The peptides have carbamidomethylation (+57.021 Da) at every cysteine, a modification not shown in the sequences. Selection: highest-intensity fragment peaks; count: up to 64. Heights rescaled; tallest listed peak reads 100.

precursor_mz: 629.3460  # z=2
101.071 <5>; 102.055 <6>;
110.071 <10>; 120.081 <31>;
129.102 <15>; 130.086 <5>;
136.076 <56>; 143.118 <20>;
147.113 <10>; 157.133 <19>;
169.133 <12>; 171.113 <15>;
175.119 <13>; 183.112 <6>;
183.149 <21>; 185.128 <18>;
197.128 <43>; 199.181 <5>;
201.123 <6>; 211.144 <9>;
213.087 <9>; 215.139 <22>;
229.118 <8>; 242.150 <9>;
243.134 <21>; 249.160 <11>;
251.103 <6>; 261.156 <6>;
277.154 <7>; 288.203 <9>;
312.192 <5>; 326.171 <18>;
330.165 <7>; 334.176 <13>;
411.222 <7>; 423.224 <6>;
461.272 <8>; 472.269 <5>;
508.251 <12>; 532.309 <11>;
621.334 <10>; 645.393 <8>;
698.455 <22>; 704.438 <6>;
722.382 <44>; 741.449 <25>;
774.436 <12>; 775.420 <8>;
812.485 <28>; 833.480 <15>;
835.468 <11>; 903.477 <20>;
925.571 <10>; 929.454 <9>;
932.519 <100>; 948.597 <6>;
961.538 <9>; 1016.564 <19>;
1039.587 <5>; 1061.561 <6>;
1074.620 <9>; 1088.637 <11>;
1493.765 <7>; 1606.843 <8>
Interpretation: [+26.0157]-LGEPITLFGER
Chance of being right: 85%
Calculated mass: 1256.6765 Da
Error: +0.8 ppm
Share of listed intensity explained: 34%
Cleavages seen: 7 of 10
Neutral mass: 1256.677 Da
Fragment annotation:
102.055 immonium E
120.081 immonium F
169.133 a2
175.119 y1
197.128 b2
312.192 int PIT
326.171 b3
423.224 b4
508.251 y4
621.334 y5
722.382 y6
835.468 y7
932.519 y8
1061.561 y9

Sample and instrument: The sample analysed here came from Nicotiana benthamiana. Sample conditions: material: leaf nuclear fractions and isolated Cajal bodies; extract: fluorescence-activated sorted nuclei and particles, crosslink reversed; method: label-free, Orbitrap Exploris 480, top20 HCD; pooled peak list. Enzyme used for proteolysis: trypsin. Processing: isotope clusters collapsed and converted to charge 1; other peaks left as measured.